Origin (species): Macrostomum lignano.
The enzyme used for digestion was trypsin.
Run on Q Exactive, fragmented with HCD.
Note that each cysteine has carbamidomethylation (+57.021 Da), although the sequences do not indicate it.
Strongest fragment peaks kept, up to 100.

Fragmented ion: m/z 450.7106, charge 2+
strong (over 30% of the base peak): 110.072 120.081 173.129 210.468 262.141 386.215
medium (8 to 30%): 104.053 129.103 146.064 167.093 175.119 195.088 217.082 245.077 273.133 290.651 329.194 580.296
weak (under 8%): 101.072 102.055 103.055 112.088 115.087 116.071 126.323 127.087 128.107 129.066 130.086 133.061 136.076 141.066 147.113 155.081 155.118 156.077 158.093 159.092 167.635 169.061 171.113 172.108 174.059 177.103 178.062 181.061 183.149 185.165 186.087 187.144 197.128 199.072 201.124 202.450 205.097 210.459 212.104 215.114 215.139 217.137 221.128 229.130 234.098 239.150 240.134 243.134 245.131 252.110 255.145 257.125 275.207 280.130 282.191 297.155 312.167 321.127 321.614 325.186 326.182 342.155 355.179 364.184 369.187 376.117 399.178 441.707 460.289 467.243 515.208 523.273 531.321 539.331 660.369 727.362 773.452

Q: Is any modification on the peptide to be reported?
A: Reportable modification: yes; acetylation on the N-terminus.

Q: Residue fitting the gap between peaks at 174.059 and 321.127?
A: Gap of 147.068 observed, consistent with residue mass 147.068 for phenylalanine (F).

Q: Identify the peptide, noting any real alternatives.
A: [+42.0106]-MFGHGPGR [confident]

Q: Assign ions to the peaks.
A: M immonium at 104.053 | H immonium at 110.072 | R-NH3 immonium at 112.088 | F immonium at 120.081 | internal GP-CO at 127.087 | a1 at 146.064 | internal GP at 155.081 | y1-NH3 at 158.093 | internal GH-CO at 167.093 | b1 at 174.059 | y1 at 175.119 | internal FG-CO at 177.103 | internal GH at 195.088 | internal FG at 205.097 | internal GPG at 212.104 | y2-NH3 at 215.114 | internal GHG at 252.110 | y5++ at 262.141 | y6++ at 290.651 | y3-NH3 at 312.167 | b2 at 321.127 | y3 at 329.194 | internal FGH at 342.155 | y7++ at 364.184 | y4-NH3 at 369.187 | y4 at 386.215 | internal FGHG at 399.178 | precursor-H2O++ at 441.707 | b4 at 515.208 | y5 at 523.273 | y6 at 580.296 | y7 at 727.362

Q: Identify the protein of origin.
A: DUF3421 domain-containing protein (A0A1I8JBN4), residues 1 to 8 (other genes whose proteins hold it: 2).